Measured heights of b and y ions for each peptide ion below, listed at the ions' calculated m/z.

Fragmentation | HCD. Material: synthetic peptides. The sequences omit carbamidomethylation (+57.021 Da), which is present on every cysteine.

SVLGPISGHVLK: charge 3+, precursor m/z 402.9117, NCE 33
147.113 212 y1
187.108 386 b2
260.197 114 y2
300.192 12 b3
357.213 16 b4
359.265 93 y3
377.235 20 y7^2
425.761 276 y8^2
454.266 107 b5
454.272 107 y9^2
496.324 74 y4
553.346 175 y5
640.378 999 y6
753.462 402 y7
850.515 104 y8
907.536 171 y9

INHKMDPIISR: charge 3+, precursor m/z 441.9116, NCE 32
175.119 162 y1
188.121 7 y3^2
228.134 44 b2
262.151 153 y2
293.190 149 y5^2
312.668 9 b5^2
350.703 4 y6^2
365.193 87 b3
370.181 146 b6^2
375.235 780 y3
418.708 68 b7^2
475.250 11 b8^2
480.271 30 y8^2
488.319 242 y4
493.288 26 b4
531.792 3 b9^2
548.800 93 y9^2
585.372 999 y5
605.822 51 y10^2
624.329 47 b5
700.399 59 y6
739.356 58 b6
831.439 126 y7
836.408 20 b7
949.492 7 b8
959.534 84 y8

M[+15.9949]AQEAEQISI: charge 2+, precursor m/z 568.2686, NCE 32
132.102 369 y1
219.080 112 b2
219.134 999 y2
347.138 268 b3
476.181 273 b4
547.218 339 b5
676.261 388 b6
804.319 493 b7
917.403 87 b8

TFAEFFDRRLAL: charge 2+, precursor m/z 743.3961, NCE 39
132.102 70 y1
203.139 57 y2
249.123 999 b2
320.160 379 b3
372.230 19 y6^2
445.764 17 y7^2
449.203 117 b4
472.324 127 y4
519.298 180 y8^2
583.819 19 y9^2
585.788 118 b9^2
596.271 21 b5
619.338 50 y10^2
628.425 245 y5
642.330 23 b10^2
677.849 47 b11^2
692.872 51 y11^2
858.367 16 b7
1014.468 14 b8
1166.632 5 y9
1237.669 11 y10

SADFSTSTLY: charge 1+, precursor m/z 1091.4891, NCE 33
159.076 148 b2
182.081 28 y1
274.103 999 b3
295.165 103 y2
396.213 20 y3
421.172 459 b4
508.204 335 b5
609.251 204 b6
696.284 32 b7
797.331 48 b8
910.415 26 b9

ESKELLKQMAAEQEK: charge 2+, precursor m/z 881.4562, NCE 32
147.113 184 y1
217.082 28 b2
276.155 290 y2
345.177 154 b3
404.214 237 y3
474.219 490 b4
533.257 289 y4
587.304 364 b5
588.308 102 y10^2
604.294 395 y5
644.850 33 y11^2
675.331 420 y6
679.853 50 b12^2
700.388 338 b6
709.371 150 y12^2
743.882 51 b13^2
773.419 237 y13^2
806.371 489 y7
808.403 153 b14^2
816.935 259 y14^2
828.483 130 b7
934.430 589 y8
956.541 117 b8
1062.525 999 y9
1087.582 107 b9
1158.619 157 b10
1175.609 636 y10
1229.656 111 b11
1288.693 431 y11
1358.698 167 b12
1417.736 224 y12
1486.757 89 b13
1545.830 35 y13
1615.800 43 b14

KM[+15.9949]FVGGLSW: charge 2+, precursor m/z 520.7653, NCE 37
205.097 999 y1
276.138 61 b2
292.129 712 y2
375.204 35 b7^2
423.206 36 b3
522.274 70 b4
579.296 20 b5
636.317 188 b6
749.401 147 b7
836.433 59 b8

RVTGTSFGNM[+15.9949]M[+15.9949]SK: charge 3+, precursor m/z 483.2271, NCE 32
147.113 64 y1
234.145 77 y2
256.177 49 b2
321.633 34 y5^2
350.144 27 y6^2
357.224 64 b3
381.180 114 y3
403.711 9 b8^2
414.246 175 b4
423.678 95 y7^2
515.294 288 b5
528.216 116 y4
534.251 16 b10^2
602.326 999 b6
642.259 171 y5
699.280 653 y6
749.394 75 b7
806.416 57 b8
846.348 95 y7
920.458 22 b9
933.380 25 y8

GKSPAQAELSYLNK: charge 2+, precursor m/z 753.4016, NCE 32
147.113 257 y1
186.124 999 b2
261.156 643 y2
273.156 666 b3
370.208 17 b4
374.240 264 y3
441.246 48 b5
485.254 30 b10^2
533.282 54 y9^2
537.303 223 y4
569.304 74 b6
617.327 573 y11^2
623.327 34 b12^2
624.335 367 y5
640.341 56 b7
660.843 265 y12^2
724.891 46 y13^2
737.419 315 y6
769.384 62 b8
866.462 302 y7
882.468 77 b9
937.499 591 y8
969.500 73 b10
1065.557 305 y9
1132.563 136 b11
1136.595 313 y10
1233.647 917 y11
1245.647 117 b12
1320.679 362 y12
1359.690 50 b13

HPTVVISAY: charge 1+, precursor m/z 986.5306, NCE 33
235.119 999 b2
253.118 17 y2
336.167 72 b3
340.150 23 y3
435.235 92 b4
453.234 20 y4
534.303 187 b5
647.388 72 b6
734.420 42 b7
805.457 44 b8
849.472 27 y8